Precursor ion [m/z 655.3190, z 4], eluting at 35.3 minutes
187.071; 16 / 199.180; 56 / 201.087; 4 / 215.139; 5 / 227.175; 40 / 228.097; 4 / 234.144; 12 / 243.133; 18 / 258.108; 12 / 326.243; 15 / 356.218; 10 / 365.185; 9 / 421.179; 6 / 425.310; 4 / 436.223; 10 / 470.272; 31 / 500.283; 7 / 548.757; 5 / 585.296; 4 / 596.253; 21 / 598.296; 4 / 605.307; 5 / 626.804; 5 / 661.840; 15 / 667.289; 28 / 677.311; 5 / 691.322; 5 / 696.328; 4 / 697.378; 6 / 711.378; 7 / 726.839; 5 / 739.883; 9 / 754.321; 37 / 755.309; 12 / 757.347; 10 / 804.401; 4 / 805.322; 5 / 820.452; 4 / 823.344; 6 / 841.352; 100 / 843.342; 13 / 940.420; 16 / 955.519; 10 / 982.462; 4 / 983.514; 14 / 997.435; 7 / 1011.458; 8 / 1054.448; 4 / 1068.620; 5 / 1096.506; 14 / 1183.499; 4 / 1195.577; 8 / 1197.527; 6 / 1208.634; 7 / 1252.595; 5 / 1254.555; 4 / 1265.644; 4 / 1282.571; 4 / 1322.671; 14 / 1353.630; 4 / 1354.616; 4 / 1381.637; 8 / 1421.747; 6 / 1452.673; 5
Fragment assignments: 234.144: y2, 365.185: y3, 436.223: y4, 596.253: y5, 667.289: y6, 754.321: y7, 841.352: y8, 421.179: y8^2, 940.420: y9, 1011.458: y10, 1197.527: y12, 677.311: y14^2, 227.175: b2, 326.243: b3, 425.310: b4, 820.452: b7, 983.514: b8, 1208.634: b10, 1265.644: b11, 1322.671: b12, 661.840: b12^2, 1421.747: b13, 711.378: b13^2, 739.883: b14^2, 804.401: b15^2, 823.344: y8-18, 199.180: a2, 187.071: GE internal, 201.087: EA internal, 258.108: GEA internal
Matches:
#1 IIVVEEHYPQGGVGEAVSSAC[Carbamidomethyl]AMSK (99%)
Molecular formula: C112H180N30O38S2; Theoretical neutral mass: 2617.2516 Da; Share of listed intensity explained: 67%; Protein: transketolase (NEZAVI_LOCUS4462, A0A9P0EC84); Precursor neutral mass: 2617.247 Da; Order taken from the database: E5-H7, P9-Q10, S24-K25
Likely also present: IEILSVADPPTR, 2+, precursor 655.87. Ions: 243.133: b2, 356.218: b3, 470.272: y4, 585.296: y5, 955.519: y9

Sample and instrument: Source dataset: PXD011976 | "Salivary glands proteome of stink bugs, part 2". Derived from Nezara viridula. Sample conditions: material: salivary glands; sex and stage: mature female; extract: soluble protein extract, trypsin digest. Digestion enzyme: trypsin. Measurements were performed with Q Exactive Plus as the instrument.